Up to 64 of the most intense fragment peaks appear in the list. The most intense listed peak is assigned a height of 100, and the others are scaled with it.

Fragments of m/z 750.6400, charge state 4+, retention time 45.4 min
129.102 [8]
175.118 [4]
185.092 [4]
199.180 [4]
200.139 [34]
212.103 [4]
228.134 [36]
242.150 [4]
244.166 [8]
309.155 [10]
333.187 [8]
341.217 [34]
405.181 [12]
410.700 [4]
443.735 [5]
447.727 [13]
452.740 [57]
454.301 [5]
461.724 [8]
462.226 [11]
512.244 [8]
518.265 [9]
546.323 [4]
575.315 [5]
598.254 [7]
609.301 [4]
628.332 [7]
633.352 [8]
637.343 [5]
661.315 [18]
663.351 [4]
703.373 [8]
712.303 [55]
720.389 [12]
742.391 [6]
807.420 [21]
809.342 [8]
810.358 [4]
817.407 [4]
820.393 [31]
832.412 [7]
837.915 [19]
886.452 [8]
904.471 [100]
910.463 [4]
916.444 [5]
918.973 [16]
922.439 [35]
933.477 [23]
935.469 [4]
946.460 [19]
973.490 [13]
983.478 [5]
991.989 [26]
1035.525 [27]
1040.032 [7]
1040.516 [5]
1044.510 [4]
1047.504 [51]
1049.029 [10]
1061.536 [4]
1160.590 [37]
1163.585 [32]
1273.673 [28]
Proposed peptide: (-17.03)-QTFTHNPLLQPGKDNPPNIPSSSSKPKS
Match confidence: firm
Theoretical neutral mass: 2998.5148 Da
Error: +5.3 ppm
Intensity explained: 58%
Backbone bonds with an ion: 13 of 27
Fragment ions:
* 904.471 = y9
* 452.740 = y9^2
* 712.303 = b6
* 228.134 = internal NI
* 922.439 = b8
* 200.139 = internal NI-28
* 1163.585 = b10
* 1035.525 = b9
* 991.989 = b18^2
* 807.420 = y8
* 837.915 = b15^2
* 918.973 = y18^2
* 720.389 = y7
* 405.181 = b7^2
* 309.155 = internal NPP
* 518.265 = b9^2
* 461.724 = b8^2
* 512.244 = internal PGKDN
* 633.352 = y6
* 598.254 = b5
* 443.735 = y9-18^2
* 983.478 = b18-17^2
* 242.150 = internal LQ
* 910.463 = y18-17^2
* 212.103 = internal NP
* 663.351 = y13^2
* 185.092 = a2
* 546.323 = y5
* 609.301 = internal PGKDNP

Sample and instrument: Sample species: Homo sapiens. The data were collected using HCD fragmentation.